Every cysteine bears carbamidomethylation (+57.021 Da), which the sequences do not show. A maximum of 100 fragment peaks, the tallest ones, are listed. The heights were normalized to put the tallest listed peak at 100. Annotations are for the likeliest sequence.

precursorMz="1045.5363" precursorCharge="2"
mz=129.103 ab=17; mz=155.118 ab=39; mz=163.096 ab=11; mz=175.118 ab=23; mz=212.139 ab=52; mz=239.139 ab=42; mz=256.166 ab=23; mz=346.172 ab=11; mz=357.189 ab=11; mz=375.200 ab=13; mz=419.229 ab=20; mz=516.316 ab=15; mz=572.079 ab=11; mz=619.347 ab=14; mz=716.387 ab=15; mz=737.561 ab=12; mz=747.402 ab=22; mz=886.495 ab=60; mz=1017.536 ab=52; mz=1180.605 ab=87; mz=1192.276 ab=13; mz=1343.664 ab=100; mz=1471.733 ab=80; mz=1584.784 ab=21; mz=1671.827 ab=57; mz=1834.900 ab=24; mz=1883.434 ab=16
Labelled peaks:
175.118  y1 +R
516.316  y4 +ELV
716.387  y6 +AE
886.495  y8 +GL
1017.536  y9 +M
1180.605  y10 +Y
1343.664  y11 +Y
1471.733  y12 +Q
1584.784  y13 +L
1671.827  y14 +S
1834.900  y15 +Y
256.166  b2 +[Delta:H(2)C(2)]-TK
419.229  b3 +Y
619.347  b5 +SL
747.402  b6 +Q
239.139  b2-NH3
Ranked matches: {"[Delta:H(2)C(2)]-TKYSLQYYMGLAEELVR": "very likely"}
Modified residues: an acetaldehyde adduct on the N-terminus | Monoisotopic mass: 2089.0554 Da | Precursor error: +1.3 ppm | Matched intensity: 76% | Cleavages seen: 11 of 16 | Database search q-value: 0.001 | Protein match: Pyruvate carboxylase, mitochondrial (PC, P11498) | Species: Homo sapiens

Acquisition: The sample is from Homo sapiens. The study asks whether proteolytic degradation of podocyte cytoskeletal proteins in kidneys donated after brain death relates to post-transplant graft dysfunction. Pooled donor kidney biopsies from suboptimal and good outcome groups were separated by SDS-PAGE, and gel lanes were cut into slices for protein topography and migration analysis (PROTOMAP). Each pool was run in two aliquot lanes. Experimental condition: run type: fraction series; material: kidney cortex biopsy, pooled; fraction: gel slice 06. The protease used was trypsin. Instrument | Q Exactive HF.